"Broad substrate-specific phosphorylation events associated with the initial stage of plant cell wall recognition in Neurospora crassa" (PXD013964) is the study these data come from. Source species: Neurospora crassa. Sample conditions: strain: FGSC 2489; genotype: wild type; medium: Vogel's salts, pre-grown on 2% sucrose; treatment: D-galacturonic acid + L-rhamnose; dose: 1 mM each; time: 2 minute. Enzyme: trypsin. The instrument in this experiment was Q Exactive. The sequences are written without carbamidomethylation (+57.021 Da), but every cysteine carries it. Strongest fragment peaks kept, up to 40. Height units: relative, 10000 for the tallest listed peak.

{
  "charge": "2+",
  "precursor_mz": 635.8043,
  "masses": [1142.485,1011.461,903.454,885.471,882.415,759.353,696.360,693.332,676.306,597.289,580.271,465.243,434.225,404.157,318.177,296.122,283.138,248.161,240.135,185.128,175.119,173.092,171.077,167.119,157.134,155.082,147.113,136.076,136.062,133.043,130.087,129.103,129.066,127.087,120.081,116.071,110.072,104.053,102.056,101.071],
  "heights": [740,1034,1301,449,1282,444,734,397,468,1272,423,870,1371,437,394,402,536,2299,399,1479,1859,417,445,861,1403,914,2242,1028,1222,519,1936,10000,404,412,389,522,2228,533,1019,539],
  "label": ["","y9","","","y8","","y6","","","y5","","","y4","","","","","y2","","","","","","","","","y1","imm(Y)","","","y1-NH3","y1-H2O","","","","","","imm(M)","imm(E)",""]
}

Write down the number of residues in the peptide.
Residues: 11.

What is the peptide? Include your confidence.
KMEGEVYGETK (confidence 99%)

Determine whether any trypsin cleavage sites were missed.
n = 1; after K1.

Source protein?
Elongation of fatty acids protein (NCU08976, Q7S2Z3), residues 411 to 421.

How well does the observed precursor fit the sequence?
Referenced to the computed m/z of 635.8028, the error is +2.3 ppm.

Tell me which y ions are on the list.
y1, y2, y4, y5, y6, y8 and y9.